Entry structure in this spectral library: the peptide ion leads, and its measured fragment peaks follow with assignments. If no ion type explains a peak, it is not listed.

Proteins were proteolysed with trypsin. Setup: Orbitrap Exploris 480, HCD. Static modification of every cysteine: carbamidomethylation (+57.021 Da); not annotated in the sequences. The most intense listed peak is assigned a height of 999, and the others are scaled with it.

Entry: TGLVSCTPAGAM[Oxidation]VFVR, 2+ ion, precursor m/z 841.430
<pre>
159.076 = 66 b2
175.119 = 110 y1
244.164 = 51 a3
272.160 = 623 b3
343.236 = 121 a4
371.230 = 122 b4
458.258 = 55 b5
719.330 = 77 b7
795.411 = 105 y7
866.451 = 62 y8
899.508 = 322 y9-CH4SO
963.507 = 999 y9
1064.555 = 265 y10
1224.591 = 197 y11
1247.620 = 202 y12-CH4SO
1311.614 = 603 y12
1410.683 = 90 y13
</pre>
Assignment confidence: probable

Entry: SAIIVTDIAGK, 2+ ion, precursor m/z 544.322
<pre>
129.102 = 669 y1-H2O
130.087 = 104 y1-NH3
131.081 = 220 a2
147.113 = 179 y1
159.076 = 317 b2
187.107 = 102 y2-NH3
204.134 = 134 y2
242.149 = 427 IAG internal
272.160 = 563 b3
275.170 = 151 y3
330.167 = 96 TDI internal
385.244 = 100 b4
388.256 = 97 y4
429.237 = 100 IVTD internal
604.328 = 442 y6
703.399 = 999 y7
816.481 = 804 y8
929.569 = 125 y9
</pre>
Assignment confidence: secure

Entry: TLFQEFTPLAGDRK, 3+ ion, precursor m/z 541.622
<pre>
101.071 = 88 immonium Q
112.086 = 19 immonium R-NH3
120.081 = 459 immonium F
129.102 = 46 y1-H2O
147.113 = 25 y1
183.149 = 75 PL-CO internal
187.144 = 999 a2
197.129 = 27 b2-H2O
211.143 = 62 PL internal
215.139 = 320 b2
221.128 = 25 FT-CO internal
230.113 = 19 QE-CO internal
249.123 = 36 FT internal
258.108 = 45 QE internal
276.134 = 204 FQ internal
303.214 = 63 y2
362.203 = 19 b3
378.720 = 92 y7++
405.176 = 95 FQE internal
429.250 = 18 y8++
475.262 = 117 y4
546.299 = 192 y5
567.300 = 59 y10++
619.302 = 21 b5
622.329 = 31 y11-H2O++
622.817 = 58 y11-NH3++
631.333 = 35 y11++
659.385 = 63 y6
704.866 = 89 y12++
705.366 = 94 y12++ iso1
756.436 = 466 y7
849.415 = 36 b7-H2O
857.482 = 121 y8
1004.550 = 117 y9
1133.596 = 127 y10
</pre>
Assignment confidence: secure

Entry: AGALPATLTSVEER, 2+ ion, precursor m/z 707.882
<pre>
129.066 = 35 b2
141.102 = 44 PA-CO internal
169.097 = 78 PA internal
175.119 = 69 y1
200.103 = 463 b3
211.144 = 12 LP internal
242.150 = 23 GAL internal
252.134 = 15 PAT-H2O internal
270.145 = 40 PAT internal
285.192 = 243 a4
304.161 = 33 y2
313.186 = 89 b4
383.228 = 21 LPAT internal
433.202 = 20 y3
458.742 = 12 y8-H2O++
532.269 = 18 y4
542.784 = 60 y10-H2O++
551.790 = 183 y10++
582.324 = 12 b7
608.336 = 32 y11++
619.304 = 65 y5
720.351 = 137 y6
833.435 = 91 y7
934.482 = 158 y8
1005.519 = 98 y9
1085.556 = 21 y10-NH3
1102.573 = 999 y10
1215.660 = 14 y11
</pre>
Assignment confidence: secure